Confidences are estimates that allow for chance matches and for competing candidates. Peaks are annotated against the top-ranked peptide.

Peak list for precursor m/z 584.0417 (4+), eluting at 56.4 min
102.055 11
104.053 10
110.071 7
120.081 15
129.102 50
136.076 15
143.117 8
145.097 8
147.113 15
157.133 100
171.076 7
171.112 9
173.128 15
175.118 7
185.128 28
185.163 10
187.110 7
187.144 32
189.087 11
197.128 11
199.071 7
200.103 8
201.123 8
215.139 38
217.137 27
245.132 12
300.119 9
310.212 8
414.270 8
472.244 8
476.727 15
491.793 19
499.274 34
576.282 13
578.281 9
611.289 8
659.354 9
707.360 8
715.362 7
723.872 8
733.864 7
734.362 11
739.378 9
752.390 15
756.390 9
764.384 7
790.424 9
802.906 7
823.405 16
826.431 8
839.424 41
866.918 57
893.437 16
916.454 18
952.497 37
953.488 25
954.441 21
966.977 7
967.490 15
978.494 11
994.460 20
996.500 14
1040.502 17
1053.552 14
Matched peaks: imm(E) at 102.055, imm(H) at 110.071, y1-H2O at 129.102, imm(Y) at 136.076, y1 at 147.113, a2 at 157.133, b2 at 185.128, y15 3+ at 578.281, y12 2+ at 715.362, y14 2+ at 823.405, y15 2+ at 866.918, b17 2+ at 893.437, y16 2+ at 916.454, y17 2+ at 966.977, y8 at 994.460
Possible identities:
* AIESTVSTDGHLKPYEGWTNK [90%]
Modified residues: none
Chemical formula: C103H157N27O35
Calculated monoisotopic mass: 2332.1335 Da
Error: +1.8 ppm
Share of listed intensity explained: 36%
Backbone bonds with an ion: 9 of 20
Source protein: S-adenosylmethionine:tRNA ribosyltransferase-isomerase (queA, A0A414L0G7)
Residues: 268-288
Species: Bacteroides intestinalis
Precursor neutral mass: 2332.138 Da
Stretches of unproven order: A1-I2, E3-S4, T8-D9, G10-K13, P14-G17, W18-N20

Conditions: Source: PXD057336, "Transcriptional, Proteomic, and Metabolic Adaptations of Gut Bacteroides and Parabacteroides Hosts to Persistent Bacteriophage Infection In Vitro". Protease for the digest: trypsin. These are HCD spectra acquired on Orbitrap Exploris 480.